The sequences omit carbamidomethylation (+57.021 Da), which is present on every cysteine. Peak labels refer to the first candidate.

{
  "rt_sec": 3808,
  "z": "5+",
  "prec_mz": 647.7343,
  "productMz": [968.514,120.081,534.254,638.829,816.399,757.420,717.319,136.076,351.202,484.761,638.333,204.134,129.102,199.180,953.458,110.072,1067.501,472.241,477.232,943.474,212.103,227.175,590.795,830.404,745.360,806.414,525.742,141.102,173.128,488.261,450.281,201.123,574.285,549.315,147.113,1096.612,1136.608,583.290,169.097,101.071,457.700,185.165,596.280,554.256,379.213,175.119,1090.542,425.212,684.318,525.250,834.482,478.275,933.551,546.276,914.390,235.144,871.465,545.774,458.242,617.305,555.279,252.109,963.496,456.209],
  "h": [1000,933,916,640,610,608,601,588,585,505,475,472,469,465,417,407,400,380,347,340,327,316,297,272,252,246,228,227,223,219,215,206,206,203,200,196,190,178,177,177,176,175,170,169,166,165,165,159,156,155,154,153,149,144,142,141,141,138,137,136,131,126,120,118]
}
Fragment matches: 175.119 = y1, 757.420 = y6, 379.213 = y6^2, 871.465 = y7, 968.514 = y8, 484.761 = y8^2, 1136.608 = y10, 169.097 = b2, 456.209 = b5, 555.279 = b6, 684.318 = b7, 914.390 = b9-18, 141.102 = a2, 101.071 = imm Q, 110.072 = imm H, 136.076 = imm Y
Possible identities:
* APSAEVEM[Oxidation]TAYVILAHVTAQPAPNPEDLKR	90%
Molecular formula: C142H228N38O46S
Precursor mass error: -1.2 ppm
Explained intensity: 25%
Protein match: Alpha-2-macroglobulin (A2M, Q7SIH1)
Location: 1238-1267
Protein's organism: Bos taurus
Measured neutral mass: 3233.635 Da
Order not shown by the fragments: A1-P2, S3-E5, M8-Q20, P21-A22, P25-K29

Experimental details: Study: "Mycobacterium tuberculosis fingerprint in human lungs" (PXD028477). Species in the dataset: Homo sapiens and Mycobacterium tuberculosis H37Rv. Experimental condition: material: exhaled breath condensate; extract: total protein, trypsin digest. Protease for the digest: trypsin. Which instrument? Q Exactive HF-X.